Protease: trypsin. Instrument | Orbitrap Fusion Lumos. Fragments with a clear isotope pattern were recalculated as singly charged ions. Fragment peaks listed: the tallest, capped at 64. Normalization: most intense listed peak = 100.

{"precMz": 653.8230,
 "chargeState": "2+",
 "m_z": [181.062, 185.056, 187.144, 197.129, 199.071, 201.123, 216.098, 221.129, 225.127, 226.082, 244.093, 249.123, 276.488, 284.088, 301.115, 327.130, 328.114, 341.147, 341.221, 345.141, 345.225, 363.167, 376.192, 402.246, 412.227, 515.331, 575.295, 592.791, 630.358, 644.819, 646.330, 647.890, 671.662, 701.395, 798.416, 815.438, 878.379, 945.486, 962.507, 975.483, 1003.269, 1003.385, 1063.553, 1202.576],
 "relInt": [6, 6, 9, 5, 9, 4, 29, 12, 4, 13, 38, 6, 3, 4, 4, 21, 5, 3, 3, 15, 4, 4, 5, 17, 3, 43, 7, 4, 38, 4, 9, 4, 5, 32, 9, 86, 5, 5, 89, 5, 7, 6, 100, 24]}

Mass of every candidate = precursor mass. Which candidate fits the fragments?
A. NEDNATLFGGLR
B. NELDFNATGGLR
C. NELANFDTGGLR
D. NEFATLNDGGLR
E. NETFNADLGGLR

NETFNADLGGLR, listed as E. The number of matched b and y ions is 4 for A, 4 for B, 4 for C, 4 for D and 10 for E.

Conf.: 99%
Explained peaks:
- 216.098: a2
- 221.129: TF-28 internal
- 226.082: b2-18
- 244.093: b2
- 249.123: TF internal
- 301.115: NAD internal
- 327.130: b3-18
- 328.114: b3-17
- 341.221: LGGL internal
- 345.141: b3
- 345.225: y3
- 363.167: TFN internal
- 402.246: y4
- 515.331: y5
- 630.358: y6
- 644.819: prec-18^2
- 701.395: y7
- 798.416: y8-17
- 815.438: y8
- 945.486: y9-17
- 962.507: y9
- 1063.553: y10